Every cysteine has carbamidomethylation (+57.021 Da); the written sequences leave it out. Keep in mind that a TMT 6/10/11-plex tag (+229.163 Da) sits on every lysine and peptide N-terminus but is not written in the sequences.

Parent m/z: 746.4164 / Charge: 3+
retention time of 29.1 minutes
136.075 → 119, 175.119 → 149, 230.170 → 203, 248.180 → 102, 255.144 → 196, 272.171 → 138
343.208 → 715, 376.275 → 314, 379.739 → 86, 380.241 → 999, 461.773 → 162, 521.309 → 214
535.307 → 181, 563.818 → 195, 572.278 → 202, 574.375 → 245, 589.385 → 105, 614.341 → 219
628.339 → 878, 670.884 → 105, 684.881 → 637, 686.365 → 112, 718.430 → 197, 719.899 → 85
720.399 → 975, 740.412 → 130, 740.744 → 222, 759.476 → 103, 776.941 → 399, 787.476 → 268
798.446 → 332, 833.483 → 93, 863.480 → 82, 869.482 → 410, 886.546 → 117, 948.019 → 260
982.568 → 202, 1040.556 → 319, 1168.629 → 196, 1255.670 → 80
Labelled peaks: 175.119 [y1], 272.171 [y2], 343.208 [y3], 572.278 [y5], 798.446 [y7], 869.482 [y8], 982.568 [y9], 1168.629 [y11], 759.476 [b3], 380.241 [b3 2+], 461.773 [b4 2+], 535.307 [b5 2+], 563.818 [b6 2+], 1255.670 [b7], 628.339 [b7 2+], 684.881 [b8 2+], 720.399 [b9 2+], 776.941 [b10 2+], 833.483 [b11 2+], 948.019 [b13 2+], 255.144 [y2-NH3], 740.412 [prec-H2O 3+], 740.744 [prec-NH3 3+], 136.075 [Imm-Y], 230.170 [whole tag]
Proposed peptide: KGDYFGELALLNDAPR 0.99
Formula: C96[13C]8H163N23[15N]2O29 | Calculated mass: 2236.2258 Da | Matched intensity: 76% | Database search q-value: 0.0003 | Source protein: cAMP-dependent protein kinase regulatory subunit (CTHT_0052350, G0SDM9) | Organism: Chaetomium thermophilum | Residues whose order the peaks leave open: K1-D3, N12-D13
Probably co-isolated: TITLEVESSDTIENVK (3+, m/z 746.08): 376.275 [y1], 589.385 [y3], 718.430 [y4], 787.476 [b5], 886.546 [b6]

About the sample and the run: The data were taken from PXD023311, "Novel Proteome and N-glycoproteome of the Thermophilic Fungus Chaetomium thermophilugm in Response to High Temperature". The specimen is from Thermochaetoides thermophila. Enzyme used for proteolysis: trypsin. MS instrument: Q Exactive Plus | fragmentation: HCD.